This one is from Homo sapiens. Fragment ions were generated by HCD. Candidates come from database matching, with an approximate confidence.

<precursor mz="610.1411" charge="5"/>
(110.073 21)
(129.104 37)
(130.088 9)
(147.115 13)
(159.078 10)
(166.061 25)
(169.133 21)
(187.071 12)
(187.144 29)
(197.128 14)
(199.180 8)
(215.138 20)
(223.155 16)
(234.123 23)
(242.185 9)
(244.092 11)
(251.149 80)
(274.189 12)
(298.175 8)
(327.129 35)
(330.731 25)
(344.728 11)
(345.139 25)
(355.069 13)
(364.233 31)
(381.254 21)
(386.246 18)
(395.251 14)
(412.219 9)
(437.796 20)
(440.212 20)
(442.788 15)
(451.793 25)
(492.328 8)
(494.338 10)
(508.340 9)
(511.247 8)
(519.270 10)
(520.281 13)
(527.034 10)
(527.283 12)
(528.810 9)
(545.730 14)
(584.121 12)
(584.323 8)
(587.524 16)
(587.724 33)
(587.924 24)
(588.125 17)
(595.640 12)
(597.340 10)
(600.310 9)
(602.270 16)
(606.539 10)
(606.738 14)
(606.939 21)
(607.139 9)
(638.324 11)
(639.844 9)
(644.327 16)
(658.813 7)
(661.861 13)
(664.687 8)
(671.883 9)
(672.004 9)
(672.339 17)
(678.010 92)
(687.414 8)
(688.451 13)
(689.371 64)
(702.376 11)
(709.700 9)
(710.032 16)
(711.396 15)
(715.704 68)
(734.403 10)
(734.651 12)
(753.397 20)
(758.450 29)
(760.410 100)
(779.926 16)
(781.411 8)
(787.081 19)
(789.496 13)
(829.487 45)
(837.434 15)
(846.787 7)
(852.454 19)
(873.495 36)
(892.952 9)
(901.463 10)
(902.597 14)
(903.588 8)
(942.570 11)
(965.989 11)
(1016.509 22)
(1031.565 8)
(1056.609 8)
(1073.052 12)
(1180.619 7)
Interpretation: IHLKPVTLLTEQDHVEHNLAAERRKV
Certainty: 0.99
Chemical formula: C134H224N42O39 | Precursor mass error: -4.7 ppm | From protein: Acetyl-coenzyme A thioesterase (ACOT12, Q8WYK0) | Location: 121-146 | Neutral mass: 3045.669 Da | Residues whose order the peaks leave open: E22-V26
Peaks accounted for: H immonium at 110.073, internal TL-CO at 187.144, b5+++ at 197.128, internal TL at 215.138, a2 at 223.155, internal LK at 242.185, internal QD at 244.092, b2 at 251.149, internal PVT at 298.175, b6++ at 344.728, b3 at 364.233, b7-H2O++ at 386.246, b7++ at 395.251, b8-H2O++ at 442.788, b8++ at 451.793, b4 at 492.328, b9++ at 508.340, y13+++ at 520.281, y9++ at 528.810, y25^5 at 587.524, y25^5 M+1 at 587.724, y25^5 M+2 at 587.924, y25^5 M+3 at 588.125, y10++ at 597.340, precursor-H2O^5 at 606.539, precursor-NH3^5 at 606.738, precursor-NH3^5 M+1 at 606.939, precursor-NH3^5 M+2 at 607.139, y16+++ at 644.327, y11++ at 661.861, y17+++ at 678.010, y5 at 687.414, b6 at 688.451, b18+++ at 702.376, y12++ at 711.396, y18+++ at 715.704, y19+++ at 753.397, y6 at 758.450, y13++ at 779.926, y20+++ at 787.081, b7 at 789.496, y7 at 829.487, y14++ at 837.434, y22+++ at 852.454, y15-NH3++ at 892.952, y15++ at 901.463, b8 at 902.597, y8 at 942.570, y16++ at 965.989, y17++ at 1016.509, y9 at 1056.609, y18++ at 1073.052, b21++ at 1180.619